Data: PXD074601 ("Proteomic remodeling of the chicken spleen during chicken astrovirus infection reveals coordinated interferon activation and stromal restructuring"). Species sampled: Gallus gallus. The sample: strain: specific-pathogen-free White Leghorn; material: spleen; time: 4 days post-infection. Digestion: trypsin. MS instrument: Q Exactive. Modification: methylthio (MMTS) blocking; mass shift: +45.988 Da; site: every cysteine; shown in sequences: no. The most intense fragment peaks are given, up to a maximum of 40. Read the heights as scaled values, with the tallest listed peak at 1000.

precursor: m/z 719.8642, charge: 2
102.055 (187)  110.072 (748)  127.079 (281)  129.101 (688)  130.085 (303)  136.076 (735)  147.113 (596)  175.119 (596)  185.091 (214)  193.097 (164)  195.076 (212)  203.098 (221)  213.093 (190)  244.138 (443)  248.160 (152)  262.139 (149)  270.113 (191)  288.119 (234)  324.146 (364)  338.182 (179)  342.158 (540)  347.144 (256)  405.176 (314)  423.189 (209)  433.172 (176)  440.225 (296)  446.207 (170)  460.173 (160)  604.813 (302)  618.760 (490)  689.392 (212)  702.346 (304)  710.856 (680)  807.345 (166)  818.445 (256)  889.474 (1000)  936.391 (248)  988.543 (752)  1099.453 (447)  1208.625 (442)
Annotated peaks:
147.113 → y1
248.160 → y2
689.392 → y6
889.474 → y8
988.543 → y9
1208.625 → y11
604.813 → y11^2
288.119 → b3
129.101 → y1-H2O
130.085 → y1-NH3
433.172 → b4-H2O
102.055 → a1
710.856 → precursor-H2O^2
185.091 → int. PS
136.076 → Imm-Y
First choice: ETGYVAERPSTTK
Assignment confidence: confident
Formula: C61H99N17O23
Backbone bonds with an ion: 7 of 12
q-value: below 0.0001
Source protein: BCL2 associated transcription factor 1 (BCLAF1, A0A1D5PC74)
Residues: 463-475
Species: Gallus gallus
Measured neutral mass: 1437.714 Da